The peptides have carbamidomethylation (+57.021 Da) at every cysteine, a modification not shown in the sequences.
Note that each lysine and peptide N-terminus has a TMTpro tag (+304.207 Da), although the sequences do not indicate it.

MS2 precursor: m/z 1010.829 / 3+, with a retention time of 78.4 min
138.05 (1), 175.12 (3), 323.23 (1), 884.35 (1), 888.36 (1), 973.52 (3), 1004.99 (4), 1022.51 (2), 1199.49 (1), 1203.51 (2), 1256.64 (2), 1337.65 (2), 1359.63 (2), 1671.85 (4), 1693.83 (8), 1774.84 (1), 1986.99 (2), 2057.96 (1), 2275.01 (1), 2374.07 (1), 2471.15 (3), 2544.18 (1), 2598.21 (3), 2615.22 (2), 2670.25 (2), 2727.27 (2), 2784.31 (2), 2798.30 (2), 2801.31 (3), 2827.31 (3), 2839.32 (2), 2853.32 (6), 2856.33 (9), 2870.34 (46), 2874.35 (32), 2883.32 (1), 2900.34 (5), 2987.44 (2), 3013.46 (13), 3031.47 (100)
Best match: GAGAASSTDSLDTLSNGPEGCVVAAVAAR, carrying a sodium ion in place of a proton (+21.982 Da) at an undetermined site 0.40 / something unlisted 0.60
Neutral mass: 3029.465 Da
Interpreted peaks:
m/z 175.12: y1
m/z 973.52: y10
m/z 1004.99: y20 2+
m/z 1022.51: b9
m/z 1256.64: y13
m/z 1359.63: b12
m/z 1671.85: y17
m/z 1774.84: b16
m/z 2057.96: b19
m/z 2275.01: b21
m/z 2374.07: b22
m/z 2544.18: b24
m/z 2598.21: y27
m/z 2615.22: b25
m/z 2839.32: b28-NH3

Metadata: The sample was obtained from Rattus norvegicus. Sample details: material: hippocampus; time: aged (70 weeks old at start); tmt mix: ethanol gavage and water gavage rats; fraction: 15. Enzyme: trypsin. Which instrument? Q Exactive HF.